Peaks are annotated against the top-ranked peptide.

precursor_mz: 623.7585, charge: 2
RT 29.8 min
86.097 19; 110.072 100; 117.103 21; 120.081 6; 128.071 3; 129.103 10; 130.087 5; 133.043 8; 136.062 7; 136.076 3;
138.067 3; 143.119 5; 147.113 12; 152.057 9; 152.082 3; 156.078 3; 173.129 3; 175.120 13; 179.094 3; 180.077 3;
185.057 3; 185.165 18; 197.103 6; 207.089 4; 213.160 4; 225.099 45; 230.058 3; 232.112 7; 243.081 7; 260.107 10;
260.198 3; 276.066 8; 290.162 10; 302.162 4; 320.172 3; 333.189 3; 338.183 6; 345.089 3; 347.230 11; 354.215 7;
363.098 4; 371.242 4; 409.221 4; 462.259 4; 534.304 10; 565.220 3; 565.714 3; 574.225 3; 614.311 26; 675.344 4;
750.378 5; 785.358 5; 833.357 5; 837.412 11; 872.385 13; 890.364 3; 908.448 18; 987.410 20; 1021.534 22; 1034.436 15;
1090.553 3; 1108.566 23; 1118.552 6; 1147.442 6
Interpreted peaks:
  147.113 y1
  260.198 y2
  347.230 y3
  462.259 y4
  785.358 y6
  872.385 y7
  987.410 y8
  1147.442 y9
  574.225 y9++
  260.107 b2
  129.103 y1-H2O
  130.087 y1-NH3
  565.220 y9-H2O++
  565.714 y9-NH3++
  232.112 a2
  345.089 int. C(cam)DS-H2O
  363.098 int. C(cam)DS
  86.097 imm(L/I)
  133.043 imm(C(cam))
  136.076 imm(Y)
Likeliest peptide: VC(cam)DSC(cam)YDSIK
Estimated confidence: near certain
Mods: carbamidomethylation on C2 and carbamidomethylation on C5
Chemical formula: C50H79N13O20S2
Error: +1.5 ppm
Explained intensity: 24%
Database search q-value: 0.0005
Protein match: WD repeat and FYVE domain-containing protein 1 (WDFY1, Q8IWB7)
Order taken from the database: C5-Y6
Probably mixed in: HSLASSEYPVR, 2+, precursor 623.32. Ions: y1 175.120, b2 225.099, b3 338.183, y3 371.242, b4 409.221, y4 534.304, y6 750.378, y7 837.412, y8 908.448, y9 1021.534, y10 1108.566

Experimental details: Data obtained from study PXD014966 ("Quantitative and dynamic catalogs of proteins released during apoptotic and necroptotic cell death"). Derived from Homo sapiens. The sample: time: 3 h; method: label-free. Digestion protease: trypsin. Tandem mass spectra were obtained by HCD.